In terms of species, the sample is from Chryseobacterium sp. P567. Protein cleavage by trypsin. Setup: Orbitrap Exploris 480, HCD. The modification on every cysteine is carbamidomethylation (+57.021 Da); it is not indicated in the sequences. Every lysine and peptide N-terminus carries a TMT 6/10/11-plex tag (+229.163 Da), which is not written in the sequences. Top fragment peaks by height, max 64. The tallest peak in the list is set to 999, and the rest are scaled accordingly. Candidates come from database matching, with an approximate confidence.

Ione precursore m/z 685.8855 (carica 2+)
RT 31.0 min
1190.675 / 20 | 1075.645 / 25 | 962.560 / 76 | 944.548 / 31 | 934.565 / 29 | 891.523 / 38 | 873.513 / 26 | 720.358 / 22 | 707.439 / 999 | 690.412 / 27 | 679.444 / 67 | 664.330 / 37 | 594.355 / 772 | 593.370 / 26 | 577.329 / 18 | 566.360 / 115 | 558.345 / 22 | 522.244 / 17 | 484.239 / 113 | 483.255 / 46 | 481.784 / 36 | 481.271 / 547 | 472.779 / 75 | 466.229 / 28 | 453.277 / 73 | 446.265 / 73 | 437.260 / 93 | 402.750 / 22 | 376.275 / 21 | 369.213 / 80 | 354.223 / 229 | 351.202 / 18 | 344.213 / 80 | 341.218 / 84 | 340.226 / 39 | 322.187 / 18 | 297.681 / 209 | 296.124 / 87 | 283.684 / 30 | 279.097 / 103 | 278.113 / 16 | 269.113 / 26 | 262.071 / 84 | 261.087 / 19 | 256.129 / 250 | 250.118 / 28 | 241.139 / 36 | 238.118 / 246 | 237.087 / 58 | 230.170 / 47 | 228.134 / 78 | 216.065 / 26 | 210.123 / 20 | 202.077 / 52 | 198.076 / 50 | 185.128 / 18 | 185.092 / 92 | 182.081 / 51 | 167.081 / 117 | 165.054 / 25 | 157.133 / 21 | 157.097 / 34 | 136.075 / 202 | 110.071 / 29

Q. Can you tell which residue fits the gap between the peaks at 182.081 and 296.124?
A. gap=114.043; residue=asparagine (N); residue mass=114.043

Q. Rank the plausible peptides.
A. NHIIPSALNY
How sure: near certain
Also possible: none close

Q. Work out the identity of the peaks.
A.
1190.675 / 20 ? | 1075.645 / 25 b8 | 962.560 / 76 b7 | 944.548 / 31 b7-H2O | 934.565 / 29 a7 | 891.523 / 38 b6 | 873.513 / 26 b6-H2O | 720.358 / 22 ? | 707.439 / 999 b4 | 690.412 / 27 b4-NH3 | 679.444 / 67 a4 | 664.330 / 37 y6 | 594.355 / 772 b3 | 593.370 / 26 ? | 577.329 / 18 b3-NH3 | 566.360 / 115 a3 | 558.345 / 22 ? | 522.244 / 17 ? | 484.239 / 113 ? | 483.255 / 46 internal PSALN | 481.784 / 36 b7++ | 481.271 / 547 b2 | 472.779 / 75 b7-H2O++ | 466.229 / 28 ? | 453.277 / 73 a2 | 446.265 / 73 b6++ | 437.260 / 93 b6-H2O++ | 402.750 / 22 b5++ | 376.275 / 21 ? | 369.213 / 80 internal IPSA | 354.223 / 229 ? | 351.202 / 18 ? | 344.213 / 80 b1 | 341.218 / 84 ? | 340.226 / 39 ? | 322.187 / 18 ? | 297.681 / 209 ? | 296.124 / 87 y2 | 283.684 / 30 ? | 279.097 / 103 y2-NH3 | 278.113 / 16 y2-H2O | 269.113 / 26 ? | 262.071 / 84 ? | 261.087 / 19 ? | 256.129 / 250 internal PSA | 250.118 / 28 ? | 241.139 / 36 ? | 238.118 / 246 internal PSA-H2O | 237.087 / 58 ? | 230.170 / 47 intact tag | 228.134 / 78 internal LN | 216.065 / 26 ? | 210.123 / 20 ? | 202.077 / 52 ? | 198.076 / 50 ? | 185.128 / 18 internal AL | 185.092 / 92 internal PS | 182.081 / 51 y1 | 167.081 / 117 internal PS-H2O | 165.054 / 25 ? | 157.133 / 21 internal AL-CO | 157.097 / 34 internal PS-CO | 136.075 / 202 Y immonium | 110.071 / 29 H immonium

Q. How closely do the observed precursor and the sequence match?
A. Referenced to the computed m/z of 685.8851, the error is +0.6 ppm.

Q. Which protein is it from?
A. Glutamine synthetase type III (EG352_15860, A0A1Z3W6N5, Chryseobacterium indologenes), residues 615 to 624 (other genes whose proteins hold it: 3).